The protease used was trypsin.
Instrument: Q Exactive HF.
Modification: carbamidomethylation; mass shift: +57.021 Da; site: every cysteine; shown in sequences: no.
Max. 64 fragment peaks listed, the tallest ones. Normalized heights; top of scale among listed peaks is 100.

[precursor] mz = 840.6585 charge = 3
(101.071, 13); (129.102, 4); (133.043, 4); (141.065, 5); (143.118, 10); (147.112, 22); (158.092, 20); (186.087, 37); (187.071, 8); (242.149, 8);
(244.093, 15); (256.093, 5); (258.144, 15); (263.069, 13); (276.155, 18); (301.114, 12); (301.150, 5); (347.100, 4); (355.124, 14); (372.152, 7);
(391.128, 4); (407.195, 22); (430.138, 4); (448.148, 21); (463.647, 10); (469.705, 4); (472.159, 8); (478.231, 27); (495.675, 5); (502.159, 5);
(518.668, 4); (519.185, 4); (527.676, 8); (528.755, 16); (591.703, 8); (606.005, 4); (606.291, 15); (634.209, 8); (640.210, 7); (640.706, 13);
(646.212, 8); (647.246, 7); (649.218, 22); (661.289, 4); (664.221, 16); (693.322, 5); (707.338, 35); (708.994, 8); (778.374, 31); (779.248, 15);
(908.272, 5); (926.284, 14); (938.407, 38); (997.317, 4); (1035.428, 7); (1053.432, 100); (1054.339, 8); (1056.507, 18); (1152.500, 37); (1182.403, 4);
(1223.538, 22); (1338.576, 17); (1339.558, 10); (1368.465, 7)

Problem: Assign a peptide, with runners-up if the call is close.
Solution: NADM(+15.99)SEDM(+15.99)QQDAVDCATQAMEK
Match probability: 99%

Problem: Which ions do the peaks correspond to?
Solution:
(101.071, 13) imm. Q; (129.102, 4) y1-H2O; (133.043, 4) imm. C(cam); (141.065, 5) ?; (143.118, 10) ?; (147.112, 22) y1; (158.092, 20) a2; (186.087, 37) b2; (187.071, 8) int(AD); (242.149, 8) ?;
(244.093, 15) int(QD); (256.093, 5) ?; (258.144, 15) y2-H2O; (263.069, 13) int(DM(+15.99)); (276.155, 18) y2; (301.114, 12) b3; (301.150, 5) int(ATQ); (347.100, 4) int(DCA); (355.124, 14) ?; (372.152, 7) int(QQD);
(391.128, 4) int(DM(+15.99)Q); (407.195, 22) y3; (430.138, 4) b4-H2O; (448.148, 21) b4; (463.647, 10) ?; (469.705, 4) y8^2; (472.159, 8) ?; (478.231, 27) y4; (495.675, 5) ?; (502.159, 5) ?;
(518.668, 4) ?; (519.185, 4) int(DM(+15.99)QQ); (527.676, 8) ?; (528.755, 16) ?; (591.703, 8) ?; (606.005, 4) ?; (606.291, 15) y5; (634.209, 8) ?; (640.210, 7) ?; (640.706, 13) ?;
(646.212, 8) b6-H2O; (647.246, 7) ?; (649.218, 22) ?; (661.289, 4) ?; (664.221, 16) b6; (693.322, 5) ?; (707.338, 35) y6; (708.994, 8) ?; (778.374, 31) y7; (779.248, 15) b7;
(908.272, 5) b8-H2O; (926.284, 14) b8; (938.407, 38) y8; (997.317, 4) ?; (1035.428, 7) y9-H2O; (1053.432, 100) y9; (1054.339, 8) b9; (1056.507, 18) ?; (1152.500, 37) y10; (1182.403, 4) b10;
(1223.538, 22) y11; (1338.576, 17) ?; (1339.558, 10) ?; (1368.465, 7) b12